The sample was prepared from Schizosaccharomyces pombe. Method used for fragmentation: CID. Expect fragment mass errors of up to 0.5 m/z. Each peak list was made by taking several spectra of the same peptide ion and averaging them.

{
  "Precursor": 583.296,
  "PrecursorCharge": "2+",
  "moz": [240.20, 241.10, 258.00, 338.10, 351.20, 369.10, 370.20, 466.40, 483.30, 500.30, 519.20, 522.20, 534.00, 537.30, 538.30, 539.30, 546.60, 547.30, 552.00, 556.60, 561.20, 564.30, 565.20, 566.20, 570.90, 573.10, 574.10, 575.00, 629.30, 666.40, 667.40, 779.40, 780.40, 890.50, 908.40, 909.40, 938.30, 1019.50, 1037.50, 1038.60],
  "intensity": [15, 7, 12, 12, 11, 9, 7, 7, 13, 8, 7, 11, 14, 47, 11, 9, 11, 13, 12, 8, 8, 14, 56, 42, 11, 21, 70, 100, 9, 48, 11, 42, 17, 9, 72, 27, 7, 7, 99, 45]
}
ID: KEEIEAQYR - 0.99
PTMs: none
Molecular formula: C50H80N14O18
Matched intensity: 61%
Backbone bonds with an ion: 7 of 8
Organism: Schizosaccharomyces pombe
Peak assignments: 240.20 b2-H2O; 258.00 b2; 338.10 y2; 369.10 b3-H2O; 466.40 y3; 483.30 b4-NH3; 500.30 b4; 537.30 y4; 538.30 y4 iso1; 574.10 precursor-H2O++; 629.30 b5; 666.40 y5; 667.40 y5 iso1; 779.40 y6; 780.40 y6 iso1; 890.50 y7-H2O; 908.40 y7; 909.40 y7 iso1; 1019.50 y8-H2O; 1037.50 y8; 1038.60 y8 iso1